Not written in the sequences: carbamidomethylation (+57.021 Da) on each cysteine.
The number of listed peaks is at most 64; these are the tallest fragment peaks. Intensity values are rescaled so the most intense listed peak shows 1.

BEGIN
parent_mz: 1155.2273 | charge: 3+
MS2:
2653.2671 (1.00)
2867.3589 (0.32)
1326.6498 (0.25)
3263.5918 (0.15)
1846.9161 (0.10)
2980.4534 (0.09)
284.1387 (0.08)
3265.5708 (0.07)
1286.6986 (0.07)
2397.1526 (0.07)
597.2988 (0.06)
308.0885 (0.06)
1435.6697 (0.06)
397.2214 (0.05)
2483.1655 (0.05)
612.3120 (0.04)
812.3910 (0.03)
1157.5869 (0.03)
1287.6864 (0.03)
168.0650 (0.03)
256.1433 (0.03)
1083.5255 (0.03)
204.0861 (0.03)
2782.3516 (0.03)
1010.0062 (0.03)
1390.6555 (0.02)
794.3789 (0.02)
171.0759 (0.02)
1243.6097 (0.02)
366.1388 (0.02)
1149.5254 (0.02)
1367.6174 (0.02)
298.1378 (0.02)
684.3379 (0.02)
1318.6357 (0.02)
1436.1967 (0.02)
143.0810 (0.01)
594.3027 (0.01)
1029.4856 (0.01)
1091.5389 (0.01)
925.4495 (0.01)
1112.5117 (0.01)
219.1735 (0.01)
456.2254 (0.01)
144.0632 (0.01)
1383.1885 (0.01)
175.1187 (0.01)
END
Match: AEPWLSQPASGSAYATPGAYGDIRPSAASWVGSR
Confidence in the match: 0.90
Alternative assignments: none
Modified residues: none | Chemical formula: C154H227N43O49 | Calculated mass: 3462.6593 Da | Explained intensity: 48% | Backbone bonds with an ion: 12 of 33 | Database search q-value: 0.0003 | Protein's organism: Homo sapiens | Neutral mass: 3462.660 Da
Peak identities: internal AA = 143.08 | y1 = 175.12 | internal PW-28 = 256.14 | internal PW = 284.14 | b3 = 298.14 | internal PWL = 397.22 | b5 = 597.30 | internal PWLSQ = 612.31 | b6 = 684.34 | b7-18 = 794.38 | b7 = 812.39 | y20^2 = 1010.01 | y21^2 = 1091.54 | y12 = 1286.70 | y27^2 = 1326.65 | y28^2 = 1390.66 | y18 = 1846.92 | y24 = 2397.15 | y29 = 2867.36 | y30 = 2980.45 | y32 = 3263.59

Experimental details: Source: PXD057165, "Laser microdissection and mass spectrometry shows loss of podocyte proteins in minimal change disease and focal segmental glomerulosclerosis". The sample material stems from Homo sapiens. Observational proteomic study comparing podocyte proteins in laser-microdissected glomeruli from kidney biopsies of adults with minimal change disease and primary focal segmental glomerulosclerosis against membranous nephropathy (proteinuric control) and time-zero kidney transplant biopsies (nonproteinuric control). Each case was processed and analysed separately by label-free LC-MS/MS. The sample: material: kidney glomeruli (laser-microdissected, FFPE biopsy); clinical group: primary focal segmental glomerulosclerosis. For digestion, trypsin was used. Mass spectrometer used: Q Exactive.